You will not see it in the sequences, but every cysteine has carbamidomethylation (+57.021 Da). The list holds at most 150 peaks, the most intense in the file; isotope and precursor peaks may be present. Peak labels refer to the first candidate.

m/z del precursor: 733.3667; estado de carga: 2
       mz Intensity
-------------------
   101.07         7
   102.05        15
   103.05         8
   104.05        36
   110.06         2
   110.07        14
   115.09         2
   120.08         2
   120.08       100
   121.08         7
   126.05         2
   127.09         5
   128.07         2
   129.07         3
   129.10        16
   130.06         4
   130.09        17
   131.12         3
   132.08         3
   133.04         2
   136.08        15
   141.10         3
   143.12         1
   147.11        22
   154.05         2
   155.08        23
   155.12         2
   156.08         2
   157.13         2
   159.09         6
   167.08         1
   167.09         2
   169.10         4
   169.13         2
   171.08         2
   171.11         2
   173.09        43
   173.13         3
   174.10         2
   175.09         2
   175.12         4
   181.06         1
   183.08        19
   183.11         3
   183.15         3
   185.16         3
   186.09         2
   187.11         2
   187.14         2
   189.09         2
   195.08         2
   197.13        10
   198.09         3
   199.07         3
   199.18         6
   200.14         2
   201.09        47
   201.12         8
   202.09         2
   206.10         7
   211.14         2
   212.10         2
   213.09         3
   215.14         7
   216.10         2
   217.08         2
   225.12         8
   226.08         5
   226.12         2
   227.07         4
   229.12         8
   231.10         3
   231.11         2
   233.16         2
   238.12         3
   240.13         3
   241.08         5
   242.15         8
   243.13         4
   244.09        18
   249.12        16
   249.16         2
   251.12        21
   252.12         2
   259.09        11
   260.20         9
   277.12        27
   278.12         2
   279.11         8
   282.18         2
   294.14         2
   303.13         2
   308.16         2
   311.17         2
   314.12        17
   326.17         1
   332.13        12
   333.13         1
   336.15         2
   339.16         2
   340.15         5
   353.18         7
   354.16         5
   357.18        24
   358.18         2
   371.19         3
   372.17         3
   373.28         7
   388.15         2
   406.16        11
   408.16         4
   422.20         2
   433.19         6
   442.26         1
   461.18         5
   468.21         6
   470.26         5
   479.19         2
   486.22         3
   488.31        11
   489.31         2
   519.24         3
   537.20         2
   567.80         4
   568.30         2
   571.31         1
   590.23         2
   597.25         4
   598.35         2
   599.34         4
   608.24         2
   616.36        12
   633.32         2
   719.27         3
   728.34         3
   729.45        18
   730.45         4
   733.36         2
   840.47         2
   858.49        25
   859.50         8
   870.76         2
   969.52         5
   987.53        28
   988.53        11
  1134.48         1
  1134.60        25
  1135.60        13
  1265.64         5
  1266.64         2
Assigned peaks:
mz,ion
147.11,y(1)
260.20,y(2)
373.28,y(3)
488.31,y(4)
616.36,y(5)
729.45,y(6)
858.49,y(7)
987.53,y(8)
1134.60,y(9)
567.80,y(9)++
1265.64,y(10)
633.32,y(10)++
201.09,b(2)
332.13,b(3)
479.19,b(4)
608.24,b(5)
129.10,y(1)-H2O
130.09,y(1)-NH3
598.35,y(5)-H2O
599.34,y(5)-NH3
840.47,y(7)-H2O
969.52,y(8)-H2O
183.08,b(2)-H2O
314.12,b(3)-H2O
461.18,b(4)-H2O
590.23,b(5)-H2O
719.27,b(6)-H2O
102.05,a(1)
173.09,a(2)
733.36,precursor++
201.12,internal DL-CO
215.14,internal EL-CO
216.10,internal QD-CO
225.12,internal EL-H2O
229.12,internal DL
231.10,internal EE-CO
241.08,internal EE-H2O
242.15,internal LQ
243.13,internal EL
244.09,internal QD
249.12,internal FE-CO
251.12,internal MF-CO
259.09,internal EE
277.12,internal FE
279.11,internal MF
353.18,internal ELQ-H2O
354.16,internal EEL-H2O
357.18,internal LQD
371.19,internal ELQ
372.17,internal EEL
388.15,internal FEE-H2O
406.16,internal FEE
408.16,internal MFE
470.26,internal LQDL
486.22,internal ELQD
519.24,internal FEEL
537.20,internal MFEE
101.07,Imm-Q
104.05,Imm-M
120.08,Imm-F
121.08,Imm-F iso1
174.10,a(2) iso1
202.09,b(2) iso1
252.12,internal MF-CO iso1
278.12,internal FE iso1
333.13,b(3) iso1
358.18,internal LQD iso1
489.31,y(4) iso1
568.30,y(9)++ iso1
730.45,y(6) iso1
859.50,y(7) iso1
988.53,y(8) iso1
1135.60,y(9) iso1
1266.64,y(10) iso1
Ranked matches:
1. EAMFEELQDLIK (99%)
Calculated mass: 1464.7170 Da | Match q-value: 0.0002 | Observed mass: 1464.719 Da

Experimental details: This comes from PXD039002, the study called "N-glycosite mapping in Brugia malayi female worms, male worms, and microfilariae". The sample under study is from Brugia malayi. The sample: material: microfilariae; time: microfilariae; treatment: PNGase F deglycosylation in 18O water; extract: total tryptic peptides (no enrichment). Enzymatic digestion was performed using trypsin. Mass spectrometer: Q Exactive. Fragmentation method: HCD.